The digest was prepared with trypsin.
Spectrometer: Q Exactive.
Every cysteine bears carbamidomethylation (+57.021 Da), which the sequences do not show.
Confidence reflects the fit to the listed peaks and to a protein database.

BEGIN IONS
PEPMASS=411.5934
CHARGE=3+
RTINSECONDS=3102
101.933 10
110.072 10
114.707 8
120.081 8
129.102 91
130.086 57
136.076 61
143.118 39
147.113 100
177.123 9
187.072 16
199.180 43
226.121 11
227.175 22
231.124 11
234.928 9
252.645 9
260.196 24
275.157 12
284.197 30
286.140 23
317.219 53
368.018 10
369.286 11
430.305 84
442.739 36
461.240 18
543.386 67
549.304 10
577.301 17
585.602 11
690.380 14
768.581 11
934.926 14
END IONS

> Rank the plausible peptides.
YKDAVLILGIK
P(correct): 99%

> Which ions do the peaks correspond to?
m/z 129.102: y1-H2O
m/z 130.086: y1-NH3
m/z 136.076: imm(Y)
m/z 147.113: y1
m/z 187.072: int DA
m/z 199.180: int LI-CO
m/z 227.175: int LI
m/z 260.196: y2
m/z 284.197: int AVL
m/z 286.140: int DAV
m/z 317.219: y3
m/z 430.305: y4
m/z 543.386: y5
m/z 549.304: a5
m/z 577.301: b5
m/z 690.380: b6